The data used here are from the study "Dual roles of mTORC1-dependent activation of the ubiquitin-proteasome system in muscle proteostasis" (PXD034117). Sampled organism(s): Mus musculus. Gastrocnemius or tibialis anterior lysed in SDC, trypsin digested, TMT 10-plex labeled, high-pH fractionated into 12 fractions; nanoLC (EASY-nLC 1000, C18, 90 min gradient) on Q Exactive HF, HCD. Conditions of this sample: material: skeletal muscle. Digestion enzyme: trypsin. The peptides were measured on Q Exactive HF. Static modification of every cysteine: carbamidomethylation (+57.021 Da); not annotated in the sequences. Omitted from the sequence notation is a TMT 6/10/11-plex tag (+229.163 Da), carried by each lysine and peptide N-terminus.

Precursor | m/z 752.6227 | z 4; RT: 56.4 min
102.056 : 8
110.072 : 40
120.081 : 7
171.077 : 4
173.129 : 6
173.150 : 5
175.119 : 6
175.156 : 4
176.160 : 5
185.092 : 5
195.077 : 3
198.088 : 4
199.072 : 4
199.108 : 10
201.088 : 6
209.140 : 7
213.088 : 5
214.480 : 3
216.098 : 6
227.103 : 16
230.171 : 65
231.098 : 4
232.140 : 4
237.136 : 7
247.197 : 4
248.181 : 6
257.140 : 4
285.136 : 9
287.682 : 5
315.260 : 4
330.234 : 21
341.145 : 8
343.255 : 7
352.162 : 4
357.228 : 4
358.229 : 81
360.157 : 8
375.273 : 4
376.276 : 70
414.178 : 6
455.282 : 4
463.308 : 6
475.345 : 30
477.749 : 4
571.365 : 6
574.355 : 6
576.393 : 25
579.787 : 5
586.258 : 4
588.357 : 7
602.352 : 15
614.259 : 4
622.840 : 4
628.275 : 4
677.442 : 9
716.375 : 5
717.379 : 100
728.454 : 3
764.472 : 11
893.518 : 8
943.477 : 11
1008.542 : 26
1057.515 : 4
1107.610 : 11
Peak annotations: y1 +K 376.276, y2 +V 475.345, y3 +T 576.393, y4 +T 677.442, y5 +S 764.472, y6 +E 893.518, y7 +D 1008.542, y8 +V 1107.610, y9++ +H 622.840, b1 +Q 358.229, b2 +P 455.282, b3 +F 602.352, b4 +D 717.379, b6 +PE 943.477, b7 +N 1057.515, a1 330.234, a3 574.355, DP-CO internal 185.092, NT-H2O internal 198.088, PE-CO internal 199.108, EA internal 201.088, HV-CO internal 209.140, DP internal 213.088, NT internal 216.098, PE internal 227.103, TE internal 231.098, HV internal 237.136, FH-CO internal 257.140, FH internal 285.136, PEN internal 341.145, HVD internal 352.162, PFD internal 360.157, EFH internal 414.178, imm(E) 102.056, imm(H) 110.072, imm(F) 120.081, intact tag 230.171
Best candidate: QPFDPENTEEAEFHVDESTTVK (prob. 99%)
Mods: only the fixed ones | Formula: C126[13C]8H201N29[15N]2O47 | Monoisotopic mass: 3006.4500 Da | Backbone bonds with an ion: 15 of 21 | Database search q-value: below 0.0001 | Measured neutral mass: 3006.462 Da | Order not fixed by the main ion series: P5-E6, T8-F13